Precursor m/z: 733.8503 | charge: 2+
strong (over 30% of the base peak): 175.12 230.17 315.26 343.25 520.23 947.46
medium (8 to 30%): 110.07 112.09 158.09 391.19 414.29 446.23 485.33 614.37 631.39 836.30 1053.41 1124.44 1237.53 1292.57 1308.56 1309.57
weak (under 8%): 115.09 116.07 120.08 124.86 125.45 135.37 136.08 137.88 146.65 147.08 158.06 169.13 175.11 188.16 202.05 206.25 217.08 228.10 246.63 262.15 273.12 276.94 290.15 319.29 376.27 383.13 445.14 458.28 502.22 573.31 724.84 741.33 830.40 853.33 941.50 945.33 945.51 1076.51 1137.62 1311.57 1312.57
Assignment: (+229.16)-LAAEW(+31.99)DETDR
ID confidence: 90%
Other candidates: n/a
Mods: a TMT 6/10/11-plex tag on the N-terminus and dioxidation on W5 | Precursor error: -1.9 ppm | Explained intensity: 69% | Backbone bonds with an ion: 8 of 9 | From protein: Cilia- and flagella-associated protein 36 (CHLRE_09g395250v5, A0A2K3DD80) | Species: Chlamydomonas reinhardtii
Annotated peaks: y1 (175.12), cleaved tag (230.17), y4 (520.23), b1 (343.25), a1 (315.26), b6 (947.46), y6-NH3 (836.30), b2 (414.29), b4 (614.37), b3 (485.33), y1-NH3 (158.09), y9 (1124.44), y3 (391.19), y8 (1053.41), immonium R-NH3 (112.09), b9 (1292.57), y4-H2O (502.22), int(TD) (217.08), p-H2O(2+) (724.84), y6 (853.33), b7 (1076.51), y2 (290.15), y2-NH3 (273.12)

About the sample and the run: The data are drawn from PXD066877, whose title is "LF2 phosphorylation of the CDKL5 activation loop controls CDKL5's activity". The sample material stems from Chlamydomonas reinhardtii. The study asks how the kinase CDKL5 (LF5) is activated by LF2 and how its loss changes cilia in Chlamydomonas. Purified flagella from wild type and lf5 mutant cells, along with CDKL5 mutant and rescued strains, were compared by TMT-labelled proteomics and phosphoproteomics. Each run holds a TMT mix of several strains. Experimental condition: method: TMT 6-plex, Q Exactive Plus. Digestion protease: trypsin. Peptides were fragmented with HCD.